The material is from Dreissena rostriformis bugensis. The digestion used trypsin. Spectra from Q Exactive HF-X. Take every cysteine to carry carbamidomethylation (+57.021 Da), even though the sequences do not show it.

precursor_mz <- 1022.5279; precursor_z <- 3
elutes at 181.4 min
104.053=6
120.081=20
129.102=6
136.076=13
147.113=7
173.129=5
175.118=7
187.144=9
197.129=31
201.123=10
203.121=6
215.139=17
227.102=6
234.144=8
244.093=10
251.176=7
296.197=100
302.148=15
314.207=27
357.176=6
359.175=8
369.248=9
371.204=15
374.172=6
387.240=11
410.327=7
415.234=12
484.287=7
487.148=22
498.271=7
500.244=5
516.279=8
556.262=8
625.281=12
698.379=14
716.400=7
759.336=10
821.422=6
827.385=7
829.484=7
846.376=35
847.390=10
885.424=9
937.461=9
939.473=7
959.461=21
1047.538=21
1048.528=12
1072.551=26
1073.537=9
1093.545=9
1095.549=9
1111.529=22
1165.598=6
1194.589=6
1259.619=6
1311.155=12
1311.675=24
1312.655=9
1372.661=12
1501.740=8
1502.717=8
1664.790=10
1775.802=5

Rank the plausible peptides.
LTVMPGFITSILQYESNVLLSCDISHK [0.98]

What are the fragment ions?
104.053 = immonium M, 120.081 = immonium F, 129.102 = y1-H2O, 136.076 = immonium Y, 147.113 = y1, 187.144 = a2, 197.129 = b2-H2O, 215.139 = b2, 296.197 = b3-H2O, 302.148 = int PGF, 314.207 = b3, 371.204 = y3, 415.234 = int PGFI, 484.287 = y4, 516.279 = int PGFIT, 759.336 = y6, 846.376 = y7, 959.461 = y8, 1047.538 = b10, 1072.551 = y9, 1095.549 = y19-NH3++, 1311.155 = y23++, 1501.740 = y13, 1664.790 = y14, 1775.802 = y15-NH3
Further peaks fit a co-eluting peptide: SLGQNPTEAELQDMINEVDADGNGTIDFPEFLTM(+15.99)MAR, charge 4, m/z 1022.21; its peaks: 175.118 = y1, 201.123 = b2, 500.244 = b5, 625.281 = y5, 827.385 = b8, 1111.529 = y9